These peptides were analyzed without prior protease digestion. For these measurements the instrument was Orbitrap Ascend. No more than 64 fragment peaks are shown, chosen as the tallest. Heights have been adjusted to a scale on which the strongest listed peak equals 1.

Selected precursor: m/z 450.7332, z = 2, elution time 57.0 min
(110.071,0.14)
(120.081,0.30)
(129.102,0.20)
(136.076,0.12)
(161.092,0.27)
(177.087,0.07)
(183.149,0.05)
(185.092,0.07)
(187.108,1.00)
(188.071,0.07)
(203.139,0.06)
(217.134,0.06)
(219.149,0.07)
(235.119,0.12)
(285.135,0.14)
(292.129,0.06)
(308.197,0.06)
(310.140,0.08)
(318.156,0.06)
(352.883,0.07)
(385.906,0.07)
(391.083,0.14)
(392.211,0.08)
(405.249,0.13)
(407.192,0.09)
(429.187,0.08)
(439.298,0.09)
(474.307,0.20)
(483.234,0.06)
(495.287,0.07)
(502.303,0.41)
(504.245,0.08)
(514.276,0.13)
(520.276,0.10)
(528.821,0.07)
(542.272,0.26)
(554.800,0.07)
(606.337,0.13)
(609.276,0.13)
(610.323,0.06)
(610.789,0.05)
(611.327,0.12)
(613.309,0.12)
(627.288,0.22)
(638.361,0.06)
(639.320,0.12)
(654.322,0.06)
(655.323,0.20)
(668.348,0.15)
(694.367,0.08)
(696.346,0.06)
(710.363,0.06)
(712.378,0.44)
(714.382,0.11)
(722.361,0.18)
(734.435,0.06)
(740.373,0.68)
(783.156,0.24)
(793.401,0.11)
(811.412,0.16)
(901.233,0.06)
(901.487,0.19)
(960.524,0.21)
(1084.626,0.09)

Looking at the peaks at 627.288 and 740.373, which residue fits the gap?
The gap amounts to 113.085; the matching residue is leucine or isoleucine (L/I) at residue mass 113.084.

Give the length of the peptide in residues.
The peptide is 9 residues long.

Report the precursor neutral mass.
The calculation (m/z − 1.00728) × 2 returns 899.452 Da.

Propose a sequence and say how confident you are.
TPHFSGLAA [very high, 98%]

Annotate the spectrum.
immonium H (110.071); immonium F (120.081); y2 (161.092); FSG internal (292.129); b3-H2O (318.156); HFSG internal (429.187); b4 (483.234); b6-H2O (609.276); b6 (627.288); a7 (712.378); b7-H2O (722.361); b7 (740.373); b8-H2O (793.401); b8 (811.412)

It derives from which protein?
Elongation factor Tu, mitochondrial (TUFM, P49411), residues 13 to 21.

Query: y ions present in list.
y2.